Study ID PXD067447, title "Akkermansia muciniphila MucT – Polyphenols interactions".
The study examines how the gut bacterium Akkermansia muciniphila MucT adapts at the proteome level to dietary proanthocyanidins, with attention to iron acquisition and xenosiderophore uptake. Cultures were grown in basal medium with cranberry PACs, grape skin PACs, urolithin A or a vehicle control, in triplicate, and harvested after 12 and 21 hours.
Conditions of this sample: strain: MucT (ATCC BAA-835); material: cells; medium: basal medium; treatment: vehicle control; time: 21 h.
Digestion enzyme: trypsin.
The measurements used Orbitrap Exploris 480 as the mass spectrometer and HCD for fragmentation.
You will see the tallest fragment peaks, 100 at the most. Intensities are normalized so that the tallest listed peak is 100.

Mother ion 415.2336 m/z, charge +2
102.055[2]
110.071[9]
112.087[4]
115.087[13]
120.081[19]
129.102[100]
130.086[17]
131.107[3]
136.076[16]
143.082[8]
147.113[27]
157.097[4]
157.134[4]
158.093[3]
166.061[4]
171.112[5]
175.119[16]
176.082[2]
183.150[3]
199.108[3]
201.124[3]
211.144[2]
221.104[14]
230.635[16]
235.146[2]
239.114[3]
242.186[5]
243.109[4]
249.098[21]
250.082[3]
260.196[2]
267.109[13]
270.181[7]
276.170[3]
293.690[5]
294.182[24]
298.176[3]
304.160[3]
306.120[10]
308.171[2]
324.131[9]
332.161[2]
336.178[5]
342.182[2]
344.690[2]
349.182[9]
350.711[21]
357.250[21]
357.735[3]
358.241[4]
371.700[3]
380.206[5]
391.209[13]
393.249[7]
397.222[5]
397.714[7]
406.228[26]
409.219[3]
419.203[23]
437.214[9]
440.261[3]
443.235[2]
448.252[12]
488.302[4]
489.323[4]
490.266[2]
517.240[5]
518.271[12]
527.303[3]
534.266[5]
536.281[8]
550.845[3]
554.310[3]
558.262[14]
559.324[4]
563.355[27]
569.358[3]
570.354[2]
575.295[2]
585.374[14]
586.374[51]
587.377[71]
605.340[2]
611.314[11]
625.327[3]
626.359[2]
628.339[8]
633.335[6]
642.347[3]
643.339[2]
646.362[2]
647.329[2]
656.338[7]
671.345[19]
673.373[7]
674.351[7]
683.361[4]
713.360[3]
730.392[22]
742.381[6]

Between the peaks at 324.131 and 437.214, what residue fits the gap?
The gap equals 113.083 and corresponds to leucine or isoleucine (L/I), which has a residue mass of 113.084.

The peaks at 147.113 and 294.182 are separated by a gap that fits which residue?
Here the gap is 147.069, a match for phenylalanine (F) with its residue mass of 147.068.

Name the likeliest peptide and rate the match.
EHGIVFK (prob. 99%)

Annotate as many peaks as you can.
a1 102.055 | immonium H 110.071 | immonium F 120.081 | y1-18 129.102 | y1-17 130.086 | y1 147.113 | a2 239.114 | b2-18 249.098 | b2 267.109 | int GIV 270.181 | y2-18 276.170 | y2 294.182 | b3-18 306.120 | int HGI 308.171 | b3 324.131 | b6^2+ 342.182 | y6^2+ 350.711 | y3 393.249 | parent-18^2+ 406.228 | a4 409.219 | b4-18 419.203 | b4 437.214 | b5-18 518.271 | b5 536.281 | y5 563.355 | b6 683.361

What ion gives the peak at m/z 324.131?
m/z 324.131, ion b3, the first 3 residues (EHG), charge 1+.